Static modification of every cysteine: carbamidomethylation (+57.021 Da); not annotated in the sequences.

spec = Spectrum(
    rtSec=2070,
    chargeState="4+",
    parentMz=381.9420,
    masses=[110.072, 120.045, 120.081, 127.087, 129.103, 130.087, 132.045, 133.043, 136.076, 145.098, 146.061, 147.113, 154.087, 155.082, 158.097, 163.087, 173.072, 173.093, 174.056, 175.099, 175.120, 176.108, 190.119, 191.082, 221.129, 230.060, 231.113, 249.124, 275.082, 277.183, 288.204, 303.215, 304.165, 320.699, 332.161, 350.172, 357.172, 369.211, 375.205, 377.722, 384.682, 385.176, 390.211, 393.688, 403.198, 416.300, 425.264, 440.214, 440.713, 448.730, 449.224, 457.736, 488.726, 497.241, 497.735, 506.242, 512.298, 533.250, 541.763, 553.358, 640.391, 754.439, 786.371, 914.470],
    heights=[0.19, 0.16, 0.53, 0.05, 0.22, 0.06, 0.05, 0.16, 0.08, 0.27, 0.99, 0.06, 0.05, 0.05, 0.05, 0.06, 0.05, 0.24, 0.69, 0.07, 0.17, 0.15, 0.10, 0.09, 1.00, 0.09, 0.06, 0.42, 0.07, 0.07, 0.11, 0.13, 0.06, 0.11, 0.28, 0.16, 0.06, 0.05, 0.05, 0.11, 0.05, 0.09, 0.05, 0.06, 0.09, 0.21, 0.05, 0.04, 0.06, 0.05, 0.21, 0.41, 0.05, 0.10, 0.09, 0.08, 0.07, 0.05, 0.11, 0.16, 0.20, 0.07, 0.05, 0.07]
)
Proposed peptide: TFTAW(kyn)CNSHLRK
Match probability: 90%
PTMs: oxidation to kynurenine on W5; Calculated mass: 1523.7303 Da; Error: +5.6 ppm; Share of listed intensity explained: 58%; Bonds covered: 9 of 11; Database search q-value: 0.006; Precursor neutral mass: 1523.739 Da; Stretches of unproven order: T1-F2, A4-W5
Interpreted peaks: a2 (221.129); immonium F (120.081); b2 (249.124); y7²⁺ (457.736); b3-H2O (332.161); int TA-CO (145.098); int TA (173.093); y1-H2O (129.103); y3 (416.300); y7-NH3²⁺ (449.224); y5 (640.391); immonium H (110.072); immonium C(cam) (133.043); b3 (350.172); y4 (553.358); y2 (303.215); y6²⁺ (377.722); y5²⁺ (320.699); b4-H2O (403.198); y6 (754.439); y4²⁺ (277.183); y7 (914.470); int CN (275.082); y1-NH3 (130.087); y1 (147.113); b2-H2O (231.113); y6-NH3²⁺ (369.211); int TA-H2O (155.082); y7-H2O²⁺ (448.730)

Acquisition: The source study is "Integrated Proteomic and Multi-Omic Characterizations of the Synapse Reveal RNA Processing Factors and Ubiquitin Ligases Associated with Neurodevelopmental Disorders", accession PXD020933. Organisms in this study: Homo sapiens and Mus musculus. Experimental condition: material: cortex; genotype: wild type; treatment: immunoprecipitation with anti-CUL3; time: adult; extract: immunoprecipitate. The digesting enzyme was trypsin. Instrument: Q Exactive; fragmentation: HCD.